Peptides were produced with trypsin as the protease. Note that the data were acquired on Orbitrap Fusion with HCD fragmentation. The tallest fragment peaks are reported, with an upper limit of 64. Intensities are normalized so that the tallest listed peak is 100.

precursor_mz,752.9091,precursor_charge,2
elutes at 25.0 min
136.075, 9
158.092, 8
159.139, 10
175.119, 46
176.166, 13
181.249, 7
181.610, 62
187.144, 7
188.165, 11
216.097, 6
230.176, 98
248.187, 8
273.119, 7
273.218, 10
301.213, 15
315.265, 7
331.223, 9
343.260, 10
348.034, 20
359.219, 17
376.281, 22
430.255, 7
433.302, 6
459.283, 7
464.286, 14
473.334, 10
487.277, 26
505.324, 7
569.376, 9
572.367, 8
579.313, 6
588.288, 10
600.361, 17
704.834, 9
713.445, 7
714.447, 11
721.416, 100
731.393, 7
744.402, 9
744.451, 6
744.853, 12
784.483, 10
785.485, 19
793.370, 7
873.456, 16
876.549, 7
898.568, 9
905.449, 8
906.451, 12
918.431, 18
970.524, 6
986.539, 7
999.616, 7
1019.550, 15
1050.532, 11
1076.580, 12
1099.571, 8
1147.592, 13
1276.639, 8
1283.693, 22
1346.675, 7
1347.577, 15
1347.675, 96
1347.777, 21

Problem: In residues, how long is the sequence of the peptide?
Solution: Residue count: 11.

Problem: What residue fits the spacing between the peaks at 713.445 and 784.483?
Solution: The gap comes to 71.038. The residue that fits is alanine (A), residue mass 71.037.

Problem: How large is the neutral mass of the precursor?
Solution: The value is 1503.804 Da, the product of (m/z − 1.00728) and 2.

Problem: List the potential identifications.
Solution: [+229.1629]-EQILALTGC[+57.0215]DR, very strong

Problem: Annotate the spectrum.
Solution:
175.12 → y1
487.28 → b2
600.36 → b3
359.22 → b1
784.48 → b5
331.22 → a1
744.40 → parent-NH3^2
572.37 → a3
158.09 → y1-NH3
905.45 → y8
713.45 → b4
273.12 → y2-NH3
459.28 → a2

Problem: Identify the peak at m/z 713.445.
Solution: That peak, m/z 713.445, is b4: the first 4 residues (EQIL), charge 1+.